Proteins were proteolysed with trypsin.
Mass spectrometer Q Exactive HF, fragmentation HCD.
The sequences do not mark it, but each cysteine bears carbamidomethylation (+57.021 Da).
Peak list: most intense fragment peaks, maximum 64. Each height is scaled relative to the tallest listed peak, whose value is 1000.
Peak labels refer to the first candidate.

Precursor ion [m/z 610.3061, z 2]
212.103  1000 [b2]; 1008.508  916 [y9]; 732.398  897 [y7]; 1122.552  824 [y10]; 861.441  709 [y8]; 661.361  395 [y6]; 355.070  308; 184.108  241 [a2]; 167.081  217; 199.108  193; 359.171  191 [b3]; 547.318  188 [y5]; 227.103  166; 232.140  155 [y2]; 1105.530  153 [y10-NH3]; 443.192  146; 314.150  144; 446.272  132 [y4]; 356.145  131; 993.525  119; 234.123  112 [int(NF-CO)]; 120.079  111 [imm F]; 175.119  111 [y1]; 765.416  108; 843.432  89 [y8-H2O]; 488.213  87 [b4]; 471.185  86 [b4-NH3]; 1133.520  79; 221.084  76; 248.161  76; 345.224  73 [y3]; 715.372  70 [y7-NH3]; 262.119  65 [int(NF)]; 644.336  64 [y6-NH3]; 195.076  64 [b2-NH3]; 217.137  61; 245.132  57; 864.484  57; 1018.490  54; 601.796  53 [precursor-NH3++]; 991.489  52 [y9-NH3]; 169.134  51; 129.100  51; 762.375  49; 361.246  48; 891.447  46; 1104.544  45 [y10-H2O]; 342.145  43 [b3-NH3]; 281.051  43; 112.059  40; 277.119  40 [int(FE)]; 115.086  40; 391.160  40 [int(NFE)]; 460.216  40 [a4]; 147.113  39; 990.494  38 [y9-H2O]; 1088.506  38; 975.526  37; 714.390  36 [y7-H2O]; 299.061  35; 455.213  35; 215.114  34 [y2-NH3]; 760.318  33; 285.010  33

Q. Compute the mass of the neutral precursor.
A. The expression (m/z − 1.00728) × 2 evaluates to 1218.598 Da.

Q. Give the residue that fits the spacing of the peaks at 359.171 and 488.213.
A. The residue matching the gap of 129.042 is glutamate (E), residue mass 129.043.

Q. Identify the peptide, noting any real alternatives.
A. PNFEANTTIGR (prob. 0.99)

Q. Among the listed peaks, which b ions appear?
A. b2, b3 and b4.

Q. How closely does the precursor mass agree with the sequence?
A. Theoretical m/z = 610.3069, thus error = -1.4 ppm.

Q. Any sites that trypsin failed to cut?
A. None present.